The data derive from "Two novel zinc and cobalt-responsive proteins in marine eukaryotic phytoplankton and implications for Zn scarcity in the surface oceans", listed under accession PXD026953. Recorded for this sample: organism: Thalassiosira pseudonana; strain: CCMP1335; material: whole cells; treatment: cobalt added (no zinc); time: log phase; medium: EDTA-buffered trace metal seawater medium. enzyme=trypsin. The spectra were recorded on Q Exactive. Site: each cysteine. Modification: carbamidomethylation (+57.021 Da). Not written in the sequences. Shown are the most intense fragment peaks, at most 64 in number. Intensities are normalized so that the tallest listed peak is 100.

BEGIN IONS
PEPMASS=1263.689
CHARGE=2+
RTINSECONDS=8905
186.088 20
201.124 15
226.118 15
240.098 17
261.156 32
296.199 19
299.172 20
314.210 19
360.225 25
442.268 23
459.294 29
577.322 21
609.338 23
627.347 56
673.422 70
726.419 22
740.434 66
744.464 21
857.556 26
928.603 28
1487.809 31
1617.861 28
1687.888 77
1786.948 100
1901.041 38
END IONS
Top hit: GQQSLLIVAEDVESEALATLVVNK 90%
PTMs: none | Formula: C110H188N28O39 | Calculated monoisotopic mass: 2525.3588 Da | Protein match: Mitochondrial chaperonin (HSP60, B5YLQ5) | Residues: 244-267 | Observed mass: 2525.363 Da | Order taken from the database: G1-Q2, Q3-L6, A9-E10, D11-A16, T19-L20, N23-K24
Identified fragments:
261.156  y2
360.225  y3
459.294  y4
673.422  y6
744.464  y7
857.556  y8
1487.809  y14
1687.888  y16
1786.948  y17
186.088  b2
627.347  b6
740.434  b7
442.268  y4-NH3
609.338  b6-H2O
201.124  internal SL
296.199  internal SLL-H2O
314.210  internal SLL